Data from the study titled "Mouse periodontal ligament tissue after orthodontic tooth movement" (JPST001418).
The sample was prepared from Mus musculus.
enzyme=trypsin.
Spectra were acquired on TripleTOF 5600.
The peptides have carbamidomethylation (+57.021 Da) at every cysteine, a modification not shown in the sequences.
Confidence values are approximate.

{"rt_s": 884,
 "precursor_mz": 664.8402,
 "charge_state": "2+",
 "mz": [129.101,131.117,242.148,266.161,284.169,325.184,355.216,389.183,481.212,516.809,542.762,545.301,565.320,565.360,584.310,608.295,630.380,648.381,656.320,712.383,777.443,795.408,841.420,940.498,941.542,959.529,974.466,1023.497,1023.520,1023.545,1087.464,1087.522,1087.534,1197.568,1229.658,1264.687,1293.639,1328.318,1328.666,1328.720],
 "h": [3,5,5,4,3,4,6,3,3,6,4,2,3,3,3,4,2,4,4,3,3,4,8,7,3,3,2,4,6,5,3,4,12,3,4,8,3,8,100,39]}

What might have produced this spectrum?
LQM(ox)VEM(ox)PLAHK (99%)

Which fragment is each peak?
284.169: y2+, 712.383: y6+, 841.420: y7+, 940.498: y8+, 1087.522: y9+, 608.295: y10++, 242.148: b2+, 389.183: b3+, 974.466: b8+, 129.101: y1-H2O+, 266.161: y2-H2O+, 648.381: y6-CH4SO+, 1023.520: y9-CH4SO+, 1197.568: y10-H2O+, 325.184: b3-CH4SO+, 656.320: parent-NH3++, 1328.666: parent+

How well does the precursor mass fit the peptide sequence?
Expected m/z 664.8387; deviation +2.3 ppm.

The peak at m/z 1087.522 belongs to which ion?
m/z 1087.522, ion y9+, the last 9 residues (MVEMPLAHK), charge 1+.

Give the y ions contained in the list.
y2, y6, y7, y8, y9 and y10.

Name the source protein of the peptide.
Serpin H1 (Serpinh1, P19324), residues 252 to 262.